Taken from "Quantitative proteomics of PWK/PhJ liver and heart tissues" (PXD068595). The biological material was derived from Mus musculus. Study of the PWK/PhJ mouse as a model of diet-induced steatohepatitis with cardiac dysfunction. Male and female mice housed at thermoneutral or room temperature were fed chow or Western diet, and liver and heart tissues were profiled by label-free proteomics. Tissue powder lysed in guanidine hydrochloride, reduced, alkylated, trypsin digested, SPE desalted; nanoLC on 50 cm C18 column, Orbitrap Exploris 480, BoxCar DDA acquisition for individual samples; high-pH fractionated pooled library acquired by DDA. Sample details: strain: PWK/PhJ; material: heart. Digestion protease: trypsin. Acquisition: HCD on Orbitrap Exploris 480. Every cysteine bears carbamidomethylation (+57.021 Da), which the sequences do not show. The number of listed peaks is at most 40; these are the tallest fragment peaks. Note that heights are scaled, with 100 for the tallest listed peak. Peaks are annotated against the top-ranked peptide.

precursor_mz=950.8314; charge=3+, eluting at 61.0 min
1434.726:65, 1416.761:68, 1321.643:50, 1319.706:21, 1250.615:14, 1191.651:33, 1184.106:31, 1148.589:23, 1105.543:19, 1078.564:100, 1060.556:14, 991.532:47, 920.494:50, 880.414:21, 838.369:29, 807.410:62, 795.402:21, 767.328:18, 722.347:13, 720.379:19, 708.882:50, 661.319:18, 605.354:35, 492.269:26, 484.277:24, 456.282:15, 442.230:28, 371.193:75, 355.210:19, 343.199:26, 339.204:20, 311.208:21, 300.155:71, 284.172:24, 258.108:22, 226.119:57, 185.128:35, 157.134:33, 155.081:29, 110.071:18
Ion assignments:
- 284.172: y(2)
- 355.210: y(3)
- 492.269: y(4)
- 605.354: y(5)
- 720.379: y(6)
- 807.410: y(7)
- 920.494: y(8)
- 991.532: y(9)
- 1078.564: y(10)
- 1191.651: y(11)
- 1319.706: y(13)
- 1416.761: y(14)
- 708.882: y(14)(2+)
- 1148.589: y(23)(2+)
- 1184.106: y(24)(2+)
- 185.128: b(2)
- 300.155: b(3)
- 371.193: b(4)
- 484.277: b(5)
- 1321.643: b(14)
- 661.319: b(14)(2+)
- 1434.726: b(15)
- 1060.556: y(10)-H2O
- 157.134: a(2)
- 343.199: a(4)
- 456.282: a(5)
- 155.081: internal-PG
- 226.119: internal-PGA
- 258.108: internal-ADA
- 339.204: internal-LPGA
- 110.071: immonium H
Candidate peptides: {"IADALASAAGHLDDLPGALSALSDLHAHK": "very high"}
PTMs: none
Elemental formula: C124H200N36O41
Mass error: +1.8 ppm
Intensity explained: 86%
Protein: Alpha-globin (Hbat1, A8DUV1)
Residues: 63-91
Organism: Mus musculus
Measured neutral mass: 2849.472 Da
Order not shown by the fragments: I1-A2, S7-D14, G17-A18, H28-K29